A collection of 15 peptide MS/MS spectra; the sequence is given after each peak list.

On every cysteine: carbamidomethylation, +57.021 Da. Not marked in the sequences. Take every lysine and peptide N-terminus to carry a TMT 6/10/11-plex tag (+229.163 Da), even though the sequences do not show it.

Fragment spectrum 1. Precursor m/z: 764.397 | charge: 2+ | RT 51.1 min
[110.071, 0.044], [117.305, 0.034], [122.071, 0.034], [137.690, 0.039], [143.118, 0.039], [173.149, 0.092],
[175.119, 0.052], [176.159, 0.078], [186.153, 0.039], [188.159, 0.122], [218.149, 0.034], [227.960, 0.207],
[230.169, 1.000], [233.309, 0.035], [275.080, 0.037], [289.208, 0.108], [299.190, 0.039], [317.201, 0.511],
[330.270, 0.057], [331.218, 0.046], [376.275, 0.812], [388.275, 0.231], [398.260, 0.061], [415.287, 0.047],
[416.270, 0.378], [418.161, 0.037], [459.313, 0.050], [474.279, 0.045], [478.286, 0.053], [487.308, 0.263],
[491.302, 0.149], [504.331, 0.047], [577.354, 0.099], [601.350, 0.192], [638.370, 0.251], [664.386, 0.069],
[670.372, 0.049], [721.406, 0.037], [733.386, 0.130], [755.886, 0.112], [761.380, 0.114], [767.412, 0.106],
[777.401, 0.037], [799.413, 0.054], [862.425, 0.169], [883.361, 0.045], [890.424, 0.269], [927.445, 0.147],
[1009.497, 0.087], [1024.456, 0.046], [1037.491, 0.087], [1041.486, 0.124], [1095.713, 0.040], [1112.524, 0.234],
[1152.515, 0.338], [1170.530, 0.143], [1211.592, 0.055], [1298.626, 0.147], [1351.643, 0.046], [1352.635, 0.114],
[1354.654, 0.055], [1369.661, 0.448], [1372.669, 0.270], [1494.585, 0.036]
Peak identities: 376.275 = y1, 491.302 = y2, 638.370 = y3, 767.412 = y4, 927.445 = y5, 1041.486 = y6, 1112.524 = y7, 1211.592 = y8, 317.201 = b1, 416.270 = b2, 487.308 = b3, 601.350 = b4, 761.380 = b5, 890.424 = b6, 1037.491 = b7, 1152.515 = b8, 474.279 = y2-NH3, 1024.456 = y6-NH3, 398.260 = b2-H2O, 289.208 = a1, 388.275 = a2, 459.313 = a3, 733.386 = a5, 862.425 = a6, 1009.497 = a7, 755.886 = precursor-NH3^2+, 275.080 = NC internal, 230.169 = cleaved tag
Proposed peptides: {"SVANCEFDK": "99%"}
Backbone bonds with an ion: 8 of 8

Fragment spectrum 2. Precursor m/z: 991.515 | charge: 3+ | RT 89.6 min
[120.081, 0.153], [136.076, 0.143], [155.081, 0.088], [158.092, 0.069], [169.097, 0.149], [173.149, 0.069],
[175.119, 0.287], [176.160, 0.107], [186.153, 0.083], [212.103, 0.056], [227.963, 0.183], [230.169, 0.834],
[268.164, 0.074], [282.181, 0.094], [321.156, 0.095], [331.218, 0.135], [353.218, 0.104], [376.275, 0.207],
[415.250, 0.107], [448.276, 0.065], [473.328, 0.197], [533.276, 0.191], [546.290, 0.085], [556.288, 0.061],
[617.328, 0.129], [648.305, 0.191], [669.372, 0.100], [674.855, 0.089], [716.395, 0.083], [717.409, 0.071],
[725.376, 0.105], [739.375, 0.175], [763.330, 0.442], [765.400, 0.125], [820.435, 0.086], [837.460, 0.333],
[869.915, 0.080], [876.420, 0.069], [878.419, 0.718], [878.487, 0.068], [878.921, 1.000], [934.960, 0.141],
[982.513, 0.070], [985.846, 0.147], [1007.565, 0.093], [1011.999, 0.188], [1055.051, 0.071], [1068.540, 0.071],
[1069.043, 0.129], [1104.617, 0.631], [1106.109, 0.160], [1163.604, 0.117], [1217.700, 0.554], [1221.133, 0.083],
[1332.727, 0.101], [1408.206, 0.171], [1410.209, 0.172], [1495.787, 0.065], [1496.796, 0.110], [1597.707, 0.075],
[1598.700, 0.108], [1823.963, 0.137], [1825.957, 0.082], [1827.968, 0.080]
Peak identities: 175.119 = y1, 556.288 = y4, 669.372 = y5, 837.460 = y7, 1007.565 = y9, 1104.617 = y10, 1217.700 = y11, 1332.727 = y12, 1495.787 = y13, 331.218 = b1, 533.276 = b3, 648.305 = b4, 763.330 = b5, 876.420 = b6, 674.855 = b8^2+, 739.375 = b9^2+, 878.419 = b11^2+, 934.960 = b12^2+, 1011.999 = b14^2+, 1068.540 = b15^2+, 158.092 = y1-NH3, 321.156 = y2-NH3, 820.435 = y7-NH3, 985.846 = precursor-NH3^3+, 155.081 = PG internal, 169.097 = PA internal, 268.164 = LPG internal, 282.181 = LPA internal, 353.218 = PALA internal, 765.400 = DKEY internal, 120.081 = imm F, 136.076 = imm Y, 230.169 = cleaved tag, 878.921 = b11^2+ isotope, 1069.043 = b15^2+ isotope, 1496.796 = y13 isotope
Proposed peptides: {"TSDDDIDKEYDLPGLPALAFYR": "99%"}
Backbone bonds with an ion: 16 of 21 | Organism: Drosophila melanogaster

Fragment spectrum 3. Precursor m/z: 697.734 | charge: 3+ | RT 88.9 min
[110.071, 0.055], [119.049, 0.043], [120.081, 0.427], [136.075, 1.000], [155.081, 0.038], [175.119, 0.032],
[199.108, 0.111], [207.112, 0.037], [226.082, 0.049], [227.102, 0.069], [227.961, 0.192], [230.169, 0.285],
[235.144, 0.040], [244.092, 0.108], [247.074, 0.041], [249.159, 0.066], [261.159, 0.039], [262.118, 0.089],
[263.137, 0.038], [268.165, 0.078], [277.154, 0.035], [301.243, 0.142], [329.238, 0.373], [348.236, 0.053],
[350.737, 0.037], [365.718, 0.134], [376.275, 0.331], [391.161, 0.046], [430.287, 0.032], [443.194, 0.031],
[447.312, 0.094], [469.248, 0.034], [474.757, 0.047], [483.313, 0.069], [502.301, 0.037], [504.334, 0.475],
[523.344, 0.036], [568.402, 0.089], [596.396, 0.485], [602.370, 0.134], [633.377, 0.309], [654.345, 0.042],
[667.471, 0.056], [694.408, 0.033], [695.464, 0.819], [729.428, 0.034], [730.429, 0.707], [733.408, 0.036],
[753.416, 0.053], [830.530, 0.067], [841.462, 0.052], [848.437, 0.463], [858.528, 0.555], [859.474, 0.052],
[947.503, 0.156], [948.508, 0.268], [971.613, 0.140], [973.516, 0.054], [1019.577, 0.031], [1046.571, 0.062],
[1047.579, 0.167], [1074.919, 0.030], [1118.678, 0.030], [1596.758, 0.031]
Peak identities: 376.275 = y1, 447.312 = y2, 504.334 = y3, 633.377 = y4, 730.429 = y5, 365.718 = y5^2+, 859.474 = y6, 973.516 = y7, 329.238 = b1, 483.313 = b3, 596.396 = b4, 695.464 = b5, 858.528 = b6, 971.613 = b7, 1118.678 = b8, 430.287 = y2-NH3, 841.462 = y6-H2O, 301.243 = a1, 568.402 = a4, 667.471 = a5, 830.530 = a6, 155.081 = PG internal, 199.108 = EP-CO internal, 226.082 = NE-H2O internal, 227.102 = EP internal, 235.144 = VY-CO internal, 244.092 = NE internal, 249.159 = YL-CO internal, 261.159 = LF internal, 262.118 = FN internal, 263.137 = VY internal, 268.165 = PGI internal, 277.154 = YL internal, 391.161 = FNE internal, 120.081 = imm F, 136.075 = imm Y, 230.169 = cleaved tag
Proposed peptides: {"VPGIVYLFNEPEGAK": "99%"}
Backbone bonds with an ion: 13 of 14 | Organism: Drosophila melanogaster

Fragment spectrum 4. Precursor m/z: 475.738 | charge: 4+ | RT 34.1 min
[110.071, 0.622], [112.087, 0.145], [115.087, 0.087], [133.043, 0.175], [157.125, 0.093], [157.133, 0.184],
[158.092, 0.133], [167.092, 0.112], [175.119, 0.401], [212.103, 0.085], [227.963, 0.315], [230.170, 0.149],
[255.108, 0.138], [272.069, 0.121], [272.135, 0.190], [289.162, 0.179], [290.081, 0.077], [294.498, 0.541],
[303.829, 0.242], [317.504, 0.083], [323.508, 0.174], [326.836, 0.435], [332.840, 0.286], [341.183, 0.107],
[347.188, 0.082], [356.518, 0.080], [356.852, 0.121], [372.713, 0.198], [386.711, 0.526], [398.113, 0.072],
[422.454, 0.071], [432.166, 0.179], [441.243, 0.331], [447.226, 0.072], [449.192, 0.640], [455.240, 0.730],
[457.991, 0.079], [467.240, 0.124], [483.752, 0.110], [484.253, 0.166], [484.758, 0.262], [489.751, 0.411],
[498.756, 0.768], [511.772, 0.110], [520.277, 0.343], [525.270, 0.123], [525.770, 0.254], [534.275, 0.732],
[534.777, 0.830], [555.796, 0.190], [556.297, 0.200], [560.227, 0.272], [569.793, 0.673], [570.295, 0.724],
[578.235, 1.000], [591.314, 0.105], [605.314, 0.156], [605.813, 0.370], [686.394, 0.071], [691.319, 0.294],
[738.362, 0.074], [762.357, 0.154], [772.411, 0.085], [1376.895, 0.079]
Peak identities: 175.119 = y1, 289.162 = y2, 449.192 = y3, 578.235 = y4, 691.319 = y5, 762.357 = y6, 772.411 = b4, 386.711 = b4^2+, 455.240 = b5^2+, 303.829 = b5^3+, 498.756 = b6^2+, 332.840 = b6^3+, 534.275 = b7^2+, 356.518 = b7^3+, 569.793 = b8^2+, 605.314 = b9^2+, 158.092 = y1-NH3, 272.135 = y2-NH3, 432.166 = y3-NH3, 560.227 = y4-H2O, 489.751 = b6-H2O^2+, 525.270 = b7-H2O^2+, 272.069 = EC-H2O internal, 290.081 = EC internal, 110.071 = imm H, 112.087 = imm R-NH3, 133.043 = imm C(cam), 230.170 = cleaved tag, 534.777 = b7^2+ isotope, 570.295 = b8^2+ isotope
Proposed peptides: {"QREEHSAAALECNR": "99%"}
Backbone bonds with an ion: 10 of 13 | Organism: Drosophila melanogaster

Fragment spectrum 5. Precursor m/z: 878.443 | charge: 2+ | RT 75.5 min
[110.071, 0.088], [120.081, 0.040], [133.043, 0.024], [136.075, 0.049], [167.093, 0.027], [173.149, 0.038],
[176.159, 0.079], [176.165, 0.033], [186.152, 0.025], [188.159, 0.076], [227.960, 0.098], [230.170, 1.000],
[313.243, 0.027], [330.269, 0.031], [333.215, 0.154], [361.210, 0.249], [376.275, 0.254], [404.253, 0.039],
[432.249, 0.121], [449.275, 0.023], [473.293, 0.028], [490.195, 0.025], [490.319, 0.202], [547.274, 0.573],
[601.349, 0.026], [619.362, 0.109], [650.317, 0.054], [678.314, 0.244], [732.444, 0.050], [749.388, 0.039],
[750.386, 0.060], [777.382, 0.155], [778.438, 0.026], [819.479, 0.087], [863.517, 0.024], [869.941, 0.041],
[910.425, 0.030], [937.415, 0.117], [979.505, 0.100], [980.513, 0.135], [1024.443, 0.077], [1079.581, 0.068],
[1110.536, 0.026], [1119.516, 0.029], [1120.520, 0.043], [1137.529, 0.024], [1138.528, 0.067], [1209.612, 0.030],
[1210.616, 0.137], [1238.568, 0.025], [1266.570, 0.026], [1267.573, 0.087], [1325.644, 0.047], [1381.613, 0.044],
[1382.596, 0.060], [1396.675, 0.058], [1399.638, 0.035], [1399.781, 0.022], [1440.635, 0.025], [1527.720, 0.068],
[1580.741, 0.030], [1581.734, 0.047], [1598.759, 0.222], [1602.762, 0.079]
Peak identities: 376.275 = y1, 490.319 = y2, 619.362 = y3, 732.444 = y4, 819.479 = y5, 979.505 = y6, 1209.612 = y8, 361.210 = b1, 432.249 = b2, 547.274 = b3, 678.314 = b4, 777.382 = b5, 937.415 = b6, 1024.443 = b7, 1137.529 = b8, 1266.570 = b9, 473.293 = y2-NH3, 601.349 = y3-H2O, 1119.516 = b8-H2O, 333.215 = a1, 404.253 = a2, 650.317 = a4, 749.388 = a5, 490.195 = CSLE internal, 133.043 = imm C(cam), 230.170 = cleaved tag
Proposed peptides: {"MADMVCSLENK": "99%"}
Backbone bonds with an ion: 10 of 10 | Organism: Drosophila melanogaster

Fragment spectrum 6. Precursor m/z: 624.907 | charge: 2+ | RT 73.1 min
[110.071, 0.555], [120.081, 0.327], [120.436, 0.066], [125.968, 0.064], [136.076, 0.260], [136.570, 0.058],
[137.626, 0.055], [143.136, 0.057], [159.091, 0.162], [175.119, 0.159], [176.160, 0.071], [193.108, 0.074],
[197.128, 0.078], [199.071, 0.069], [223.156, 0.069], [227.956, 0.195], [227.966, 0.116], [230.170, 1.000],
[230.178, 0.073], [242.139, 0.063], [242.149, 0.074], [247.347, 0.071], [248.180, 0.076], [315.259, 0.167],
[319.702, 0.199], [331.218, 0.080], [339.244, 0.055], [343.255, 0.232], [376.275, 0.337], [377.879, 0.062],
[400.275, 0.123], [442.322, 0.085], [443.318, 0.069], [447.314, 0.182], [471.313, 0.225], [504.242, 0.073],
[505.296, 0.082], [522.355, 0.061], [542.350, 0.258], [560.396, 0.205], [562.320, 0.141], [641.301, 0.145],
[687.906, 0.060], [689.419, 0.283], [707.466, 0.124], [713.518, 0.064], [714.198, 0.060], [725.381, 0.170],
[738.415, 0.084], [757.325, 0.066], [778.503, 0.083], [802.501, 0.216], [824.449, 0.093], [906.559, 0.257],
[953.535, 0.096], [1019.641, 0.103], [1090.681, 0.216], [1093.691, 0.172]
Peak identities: 376.275 = y1, 447.314 = y2, 560.396 = y3, 707.466 = y4, 778.503 = y5, 906.559 = y7, 343.255 = b1, 400.275 = b2, 471.313 = b3, 542.350 = b4, 689.419 = b5, 802.501 = b6, 315.259 = a1, 443.318 = a3, 120.081 = imm F, 230.170 = cleaved tag
Proposed peptides: {"IGAAFLAK": "99%"}
Backbone bonds with an ion: 7 of 7

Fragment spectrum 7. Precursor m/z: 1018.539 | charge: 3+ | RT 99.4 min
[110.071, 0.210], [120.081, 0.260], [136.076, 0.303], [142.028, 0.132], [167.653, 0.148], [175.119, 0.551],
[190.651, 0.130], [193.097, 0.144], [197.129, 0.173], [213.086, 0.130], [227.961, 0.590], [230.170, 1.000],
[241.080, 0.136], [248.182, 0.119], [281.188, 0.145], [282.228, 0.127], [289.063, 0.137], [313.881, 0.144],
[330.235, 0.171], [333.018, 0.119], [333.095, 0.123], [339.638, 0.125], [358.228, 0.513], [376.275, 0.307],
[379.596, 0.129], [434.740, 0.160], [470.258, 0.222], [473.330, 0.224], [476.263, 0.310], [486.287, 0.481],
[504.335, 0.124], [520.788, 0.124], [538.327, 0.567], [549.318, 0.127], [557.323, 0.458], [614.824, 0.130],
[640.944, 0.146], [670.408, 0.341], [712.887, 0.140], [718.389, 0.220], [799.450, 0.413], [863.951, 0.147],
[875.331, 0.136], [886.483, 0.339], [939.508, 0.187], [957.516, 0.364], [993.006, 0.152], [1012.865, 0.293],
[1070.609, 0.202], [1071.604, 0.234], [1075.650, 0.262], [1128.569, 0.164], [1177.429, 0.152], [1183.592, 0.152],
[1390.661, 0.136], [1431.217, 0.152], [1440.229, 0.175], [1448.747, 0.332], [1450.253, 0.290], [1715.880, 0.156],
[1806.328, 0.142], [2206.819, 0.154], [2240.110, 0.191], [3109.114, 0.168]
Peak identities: 175.119 = y1, 476.263 = y4, 718.389 = y6, 1075.650 = y7, 538.327 = y7^2+, 712.887 = y10^2+, 863.951 = y13^2+, 358.228 = b1, 486.287 = b2, 557.323 = b3, 670.408 = b4, 799.450 = b5, 886.483 = b6, 957.516 = b7, 1070.609 = b8, 1183.592 = y19-H2O^2+, 939.508 = b7-H2O, 330.235 = a1, 1012.865 = precursor-NH3^3+, 120.081 = imm F, 230.170 = cleaved tag, 1071.604 = b8 isotope
Proposed peptides: {"QQALESALQESSQFSDKLEGMLR": "99%"}
Backbone bonds with an ion: 14 of 22 | Organism: Drosophila melanogaster

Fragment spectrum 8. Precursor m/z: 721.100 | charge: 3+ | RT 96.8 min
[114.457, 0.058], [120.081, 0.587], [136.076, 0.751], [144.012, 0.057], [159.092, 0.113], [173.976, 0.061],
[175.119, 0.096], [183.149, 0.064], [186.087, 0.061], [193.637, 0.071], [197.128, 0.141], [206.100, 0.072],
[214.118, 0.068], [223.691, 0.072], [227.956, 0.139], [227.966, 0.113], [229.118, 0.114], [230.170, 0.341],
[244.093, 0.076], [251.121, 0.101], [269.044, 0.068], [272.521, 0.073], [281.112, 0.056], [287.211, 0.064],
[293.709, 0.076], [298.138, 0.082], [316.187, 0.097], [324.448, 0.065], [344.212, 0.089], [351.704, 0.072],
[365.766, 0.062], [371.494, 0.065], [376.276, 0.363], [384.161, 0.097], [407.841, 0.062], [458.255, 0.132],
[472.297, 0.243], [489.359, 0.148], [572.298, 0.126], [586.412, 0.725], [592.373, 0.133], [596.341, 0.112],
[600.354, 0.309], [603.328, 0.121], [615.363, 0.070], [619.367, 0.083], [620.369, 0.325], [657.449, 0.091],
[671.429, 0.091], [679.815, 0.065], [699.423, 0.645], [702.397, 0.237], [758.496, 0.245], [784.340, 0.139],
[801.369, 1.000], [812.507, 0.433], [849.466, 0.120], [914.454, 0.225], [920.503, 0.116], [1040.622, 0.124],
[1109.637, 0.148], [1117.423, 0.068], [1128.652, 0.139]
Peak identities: 376.276 = y1, 489.359 = y2, 586.412 = y3, 293.709 = y3^2+, 657.449 = y4, 758.496 = y5, 472.297 = b2, 600.354 = b3, 699.423 = b4, 812.507 = b5, 1040.622 = b7, 1109.637 = b8-H2O, 671.429 = a4, 136.076 = imm Y, 230.170 = cleaved tag
Proposed peptides: {"LEQVILDSYITAPLK": "99%"}
Backbone bonds with an ion: 10 of 14 | Organism: Drosophila melanogaster

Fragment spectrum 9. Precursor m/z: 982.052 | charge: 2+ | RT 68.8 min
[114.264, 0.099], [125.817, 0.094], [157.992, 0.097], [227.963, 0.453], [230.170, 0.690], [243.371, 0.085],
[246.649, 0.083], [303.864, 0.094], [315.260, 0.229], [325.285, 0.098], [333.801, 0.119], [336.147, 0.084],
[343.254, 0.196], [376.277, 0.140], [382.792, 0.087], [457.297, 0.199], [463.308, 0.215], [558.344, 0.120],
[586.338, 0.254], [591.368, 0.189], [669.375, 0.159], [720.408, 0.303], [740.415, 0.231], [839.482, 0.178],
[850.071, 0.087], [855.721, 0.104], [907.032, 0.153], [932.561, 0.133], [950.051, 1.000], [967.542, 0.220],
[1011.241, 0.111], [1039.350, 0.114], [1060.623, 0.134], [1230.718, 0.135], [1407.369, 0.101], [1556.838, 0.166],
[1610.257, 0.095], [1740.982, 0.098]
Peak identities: 376.277 = y1, 463.308 = y2, 591.368 = y3, 720.408 = y4, 932.561 = y6, 1060.623 = y7, 1230.718 = y9, 343.254 = b1, 457.297 = b2, 586.338 = b3, 1556.838 = y12-CH4SO, 669.375 = b4-CH4SO, 740.415 = b5-CH4SO, 839.482 = b6-CH4SO, 967.542 = b7-CH4SO, 315.260 = a1, 558.344 = a3, 950.051 = precursor-CH4SO^2+, 230.170 = cleaved tag
Proposed peptides: {"INEM[Oxidation]AVQIVEQSK": "99%"}
Backbone bonds with an ion: 10 of 12 | Organism: Drosophila melanogaster

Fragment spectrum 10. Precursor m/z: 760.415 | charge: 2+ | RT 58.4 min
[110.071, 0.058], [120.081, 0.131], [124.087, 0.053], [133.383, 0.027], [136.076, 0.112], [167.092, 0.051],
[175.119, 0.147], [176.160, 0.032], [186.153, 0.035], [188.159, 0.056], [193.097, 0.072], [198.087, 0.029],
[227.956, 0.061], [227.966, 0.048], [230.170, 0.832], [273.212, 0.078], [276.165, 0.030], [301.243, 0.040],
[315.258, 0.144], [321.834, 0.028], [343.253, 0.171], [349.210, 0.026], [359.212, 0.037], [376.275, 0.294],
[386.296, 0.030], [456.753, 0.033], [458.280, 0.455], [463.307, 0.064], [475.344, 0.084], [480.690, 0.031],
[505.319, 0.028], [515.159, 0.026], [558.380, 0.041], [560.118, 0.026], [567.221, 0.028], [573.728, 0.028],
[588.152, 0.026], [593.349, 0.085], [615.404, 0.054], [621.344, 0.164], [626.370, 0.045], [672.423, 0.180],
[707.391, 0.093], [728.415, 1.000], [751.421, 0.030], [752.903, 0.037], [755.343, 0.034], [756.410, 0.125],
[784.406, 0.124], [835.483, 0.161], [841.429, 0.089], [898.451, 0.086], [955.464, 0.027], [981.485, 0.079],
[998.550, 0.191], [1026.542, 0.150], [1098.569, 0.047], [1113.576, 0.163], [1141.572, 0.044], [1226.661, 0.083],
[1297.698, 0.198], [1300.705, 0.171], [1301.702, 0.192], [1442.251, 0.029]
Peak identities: 376.275 = y1, 475.344 = y2, 343.253 = b1, 458.280 = b2, 621.344 = b3, 784.406 = b4, 841.429 = b5, 898.451 = b6, 558.380 = y3-CH4SO, 615.404 = y4-CH4SO, 672.423 = y5-CH4SO, 835.483 = y6-CH4SO, 998.550 = y7-CH4SO, 1113.576 = y8-CH4SO, 981.485 = b7-CH4SO, 315.258 = a1, 593.349 = a3, 756.410 = a4, 728.415 = precursor-CH4SO^2+, 136.076 = imm Y, 230.170 = cleaved tag
Proposed peptides: {"IDYYGGM[Oxidation]VK": "99%"}
Backbone bonds with an ion: 8 of 8 | Organism: Drosophila melanogaster

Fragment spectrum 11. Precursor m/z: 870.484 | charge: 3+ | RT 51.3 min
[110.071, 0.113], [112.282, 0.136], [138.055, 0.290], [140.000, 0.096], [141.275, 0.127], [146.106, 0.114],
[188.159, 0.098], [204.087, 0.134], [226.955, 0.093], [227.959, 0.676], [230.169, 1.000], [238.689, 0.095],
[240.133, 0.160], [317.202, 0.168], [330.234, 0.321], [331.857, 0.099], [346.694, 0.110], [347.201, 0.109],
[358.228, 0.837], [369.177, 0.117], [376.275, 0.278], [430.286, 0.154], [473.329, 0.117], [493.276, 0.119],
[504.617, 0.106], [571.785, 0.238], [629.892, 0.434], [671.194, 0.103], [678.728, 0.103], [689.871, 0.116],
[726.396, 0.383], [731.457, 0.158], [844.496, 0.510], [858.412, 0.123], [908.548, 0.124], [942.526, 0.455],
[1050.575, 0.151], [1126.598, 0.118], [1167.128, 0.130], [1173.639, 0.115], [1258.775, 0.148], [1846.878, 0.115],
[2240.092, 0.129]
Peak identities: 376.275 = y1, 844.496 = y5, 1258.775 = y7, 629.892 = y7^2+, 942.526 = y13^2+, 358.228 = b1, 726.396 = b5, 1050.575 = b8, 330.234 = a1, 240.133 = PAA internal, 369.177 = PAAE internal, 230.169 = cleaved tag
Proposed peptides: {"QPAAEPQVDADGKPIEEK": "90%"}
Backbone bonds with an ion: 6 of 17 | Organism: Drosophila melanogaster

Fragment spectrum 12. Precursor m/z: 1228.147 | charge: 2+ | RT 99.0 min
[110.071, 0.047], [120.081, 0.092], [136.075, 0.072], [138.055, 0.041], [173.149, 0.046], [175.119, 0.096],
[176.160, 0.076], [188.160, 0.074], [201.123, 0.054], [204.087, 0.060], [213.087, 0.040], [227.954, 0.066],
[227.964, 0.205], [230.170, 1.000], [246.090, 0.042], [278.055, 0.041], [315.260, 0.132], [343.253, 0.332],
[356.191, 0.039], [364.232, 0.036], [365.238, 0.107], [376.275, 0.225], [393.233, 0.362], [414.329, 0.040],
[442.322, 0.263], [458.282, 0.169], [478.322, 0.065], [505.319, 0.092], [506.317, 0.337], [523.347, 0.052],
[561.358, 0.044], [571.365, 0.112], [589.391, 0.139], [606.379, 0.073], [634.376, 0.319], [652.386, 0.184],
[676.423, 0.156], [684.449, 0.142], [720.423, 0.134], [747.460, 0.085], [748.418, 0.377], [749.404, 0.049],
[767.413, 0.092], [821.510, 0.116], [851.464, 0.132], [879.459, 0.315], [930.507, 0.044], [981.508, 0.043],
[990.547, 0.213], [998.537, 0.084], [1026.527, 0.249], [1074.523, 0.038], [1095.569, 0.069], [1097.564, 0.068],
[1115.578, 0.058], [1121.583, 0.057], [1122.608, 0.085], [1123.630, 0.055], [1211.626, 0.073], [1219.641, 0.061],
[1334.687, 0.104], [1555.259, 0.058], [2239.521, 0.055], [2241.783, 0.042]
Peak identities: 376.275 = y1, 505.319 = y2, 652.386 = y3, 767.413 = y4, 343.253 = b1, 442.322 = b2, 589.391 = b3, 676.423 = b4, 747.460 = b5, 990.547 = b7, 1121.583 = b8, 634.376 = y3-H2O, 749.404 = y4-H2O, 315.260 = a1, 414.329 = a2, 1219.641 = precursor-NH3^2+, 120.081 = imm F, 230.170 = cleaved tag
Proposed peptides: {"LVFSAQDMPDLELDFEK": "99%"}
Backbone bonds with an ion: 11 of 16 | Organism: Drosophila melanogaster

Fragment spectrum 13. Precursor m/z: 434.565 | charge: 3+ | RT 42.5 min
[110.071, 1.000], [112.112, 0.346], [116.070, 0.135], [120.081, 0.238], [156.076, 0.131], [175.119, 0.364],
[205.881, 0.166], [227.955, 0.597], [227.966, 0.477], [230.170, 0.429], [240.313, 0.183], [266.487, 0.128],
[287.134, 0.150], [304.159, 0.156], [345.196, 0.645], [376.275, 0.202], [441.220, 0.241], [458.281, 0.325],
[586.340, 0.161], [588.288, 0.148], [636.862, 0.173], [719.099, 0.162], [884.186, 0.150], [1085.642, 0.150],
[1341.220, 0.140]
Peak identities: 175.119 = y1, 304.159 = y2, 441.220 = y3, 588.288 = y4, 345.196 = b1, 458.281 = b2, 586.340 = b3, 287.134 = y2-NH3, 110.071 = imm H, 120.081 = imm F, 230.170 = cleaved tag
Proposed peptides: {"DLQQFHER": "99%"}
Backbone bonds with an ion: 7 of 7

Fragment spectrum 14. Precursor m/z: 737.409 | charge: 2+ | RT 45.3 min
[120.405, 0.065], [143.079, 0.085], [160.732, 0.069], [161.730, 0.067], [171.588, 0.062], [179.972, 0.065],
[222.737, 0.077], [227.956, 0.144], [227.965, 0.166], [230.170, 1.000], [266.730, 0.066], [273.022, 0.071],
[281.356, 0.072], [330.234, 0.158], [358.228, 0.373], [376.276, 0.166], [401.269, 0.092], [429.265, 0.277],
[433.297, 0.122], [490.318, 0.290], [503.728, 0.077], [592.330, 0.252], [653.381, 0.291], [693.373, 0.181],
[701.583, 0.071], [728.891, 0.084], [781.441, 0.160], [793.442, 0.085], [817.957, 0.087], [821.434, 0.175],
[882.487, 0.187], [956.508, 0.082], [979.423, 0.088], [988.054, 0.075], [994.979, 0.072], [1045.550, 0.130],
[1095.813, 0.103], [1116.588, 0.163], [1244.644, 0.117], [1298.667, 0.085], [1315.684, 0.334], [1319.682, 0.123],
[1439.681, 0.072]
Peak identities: 376.276 = y1, 433.297 = y2, 490.318 = y3, 653.381 = y4, 781.441 = y5, 882.487 = y6, 1045.550 = y7, 1116.588 = y8, 358.228 = b1, 429.265 = b2, 592.330 = b3, 693.373 = b4, 821.434 = b5, 330.234 = a1, 401.269 = a2, 793.442 = a5, 728.891 = precursor-NH3^2+, 230.170 = cleaved tag
Proposed peptides: {"QAYTQYGGK": "99%"}
Backbone bonds with an ion: 8 of 8

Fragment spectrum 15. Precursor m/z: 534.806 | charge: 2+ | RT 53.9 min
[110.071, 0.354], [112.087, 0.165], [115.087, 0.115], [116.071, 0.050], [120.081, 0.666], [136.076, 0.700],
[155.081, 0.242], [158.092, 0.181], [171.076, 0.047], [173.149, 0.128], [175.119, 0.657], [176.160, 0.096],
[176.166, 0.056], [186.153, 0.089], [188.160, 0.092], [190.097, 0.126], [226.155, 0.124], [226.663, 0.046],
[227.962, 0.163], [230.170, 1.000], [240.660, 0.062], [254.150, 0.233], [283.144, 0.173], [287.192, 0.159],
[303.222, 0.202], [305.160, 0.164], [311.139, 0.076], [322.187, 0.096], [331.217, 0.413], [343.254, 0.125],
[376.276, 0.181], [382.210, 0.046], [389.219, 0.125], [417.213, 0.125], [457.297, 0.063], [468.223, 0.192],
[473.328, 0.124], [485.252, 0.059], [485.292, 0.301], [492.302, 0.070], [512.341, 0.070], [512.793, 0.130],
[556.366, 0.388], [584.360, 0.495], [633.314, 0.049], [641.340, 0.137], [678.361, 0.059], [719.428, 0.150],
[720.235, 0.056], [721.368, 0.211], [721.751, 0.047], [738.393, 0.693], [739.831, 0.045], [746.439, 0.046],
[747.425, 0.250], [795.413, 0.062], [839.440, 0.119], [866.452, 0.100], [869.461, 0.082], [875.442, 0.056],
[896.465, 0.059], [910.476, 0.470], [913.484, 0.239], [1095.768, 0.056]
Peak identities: 175.119 = y1, 322.187 = y2, 485.252 = y3, 641.340 = y5, 738.393 = y6, 331.217 = b1, 485.292 = b3, 584.360 = b4, 747.425 = b5, 158.092 = y1-NH3, 305.160 = y2-NH3, 468.223 = y3-NH3, 721.368 = y6-NH3, 303.222 = a1, 457.297 = a3, 556.366 = a4, 719.428 = a5, 155.081 = PG internal, 254.150 = PGV internal, 283.144 = YF-CO internal, 311.139 = YF internal, 417.213 = PGVY internal, 112.087 = imm R-NH3, 120.081 = imm F, 136.076 = imm Y, 230.170 = cleaved tag
Proposed peptides: {"TPGVYFR": "99%"}
Backbone bonds with an ion: 6 of 6 | Organism: Drosophila melanogaster

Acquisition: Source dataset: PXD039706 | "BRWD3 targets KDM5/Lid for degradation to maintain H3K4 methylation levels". Sample species: Drosophila melanogaster. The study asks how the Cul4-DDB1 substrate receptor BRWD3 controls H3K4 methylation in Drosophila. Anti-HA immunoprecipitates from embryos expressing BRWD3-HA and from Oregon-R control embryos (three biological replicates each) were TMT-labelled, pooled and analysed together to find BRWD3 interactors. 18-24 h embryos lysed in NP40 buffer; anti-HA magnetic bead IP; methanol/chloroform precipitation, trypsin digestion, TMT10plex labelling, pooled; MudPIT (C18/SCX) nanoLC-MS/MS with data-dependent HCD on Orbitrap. Sample conditions: material: embryos; time: 18-24 h after egg laying; extract: anti-HA immunoprecipitation; mixed conditions: BRWD3-HA IP and Oregon-R control IP, 3 replicates each. Peptides were produced with trypsin as the protease. MS instrument: Orbitrap Fusion | fragmentation: HCD.